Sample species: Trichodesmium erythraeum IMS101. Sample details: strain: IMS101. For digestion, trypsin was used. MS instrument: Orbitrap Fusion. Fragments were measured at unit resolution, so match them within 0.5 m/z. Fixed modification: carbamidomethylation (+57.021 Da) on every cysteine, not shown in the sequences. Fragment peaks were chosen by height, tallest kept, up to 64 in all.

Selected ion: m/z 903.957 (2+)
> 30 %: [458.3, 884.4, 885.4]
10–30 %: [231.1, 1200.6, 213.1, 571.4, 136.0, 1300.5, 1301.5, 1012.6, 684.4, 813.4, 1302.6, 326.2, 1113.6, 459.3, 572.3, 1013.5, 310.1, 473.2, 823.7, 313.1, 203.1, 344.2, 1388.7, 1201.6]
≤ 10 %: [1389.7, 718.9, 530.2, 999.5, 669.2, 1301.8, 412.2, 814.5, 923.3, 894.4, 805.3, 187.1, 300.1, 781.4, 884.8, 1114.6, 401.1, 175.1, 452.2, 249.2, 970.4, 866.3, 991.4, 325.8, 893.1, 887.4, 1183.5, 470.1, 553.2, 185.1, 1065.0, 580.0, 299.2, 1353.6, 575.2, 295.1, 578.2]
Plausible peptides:
  TESTSTSTQAELIPSVR (0.99)
Modifications: none
Molecular formula: C74H127N21O31
Explained intensity: 55%
Protein: Signal recognition particle receptor FtsY (ftsY, Q118A5)
Residues: 116-132
Protein's organism: Trichodesmium erythraeum
Order taken from the database: T1-E2, S3-T4, P14-V16
Peak annotations: 175.1 is y1 +R, 458.3 is y4 +PSV, 571.4 is y5 +I, 684.4 is y6 +L, 813.4 is y7 +E, 884.4 is y8 +A, 1012.6 is y9 +Q, 1113.6 is y10 +T, 1200.6 is y11 +S, 1301.8 is y12 +T, 1388.7 is y13 +S, 231.1 is b2 +TE, 923.3 is b9, 344.2 is y3-NH3, 213.1 is b2-H2O, 300.1 is b3-H2O, 401.1 is b4-H2O, 203.1 is a2, 459.3 is y4 13C, 814.5 is y7 13C, 1013.5 is y9 13C, 1114.6 is y10 13C, 1201.6 is y11 13C, 1389.7 is y13 13C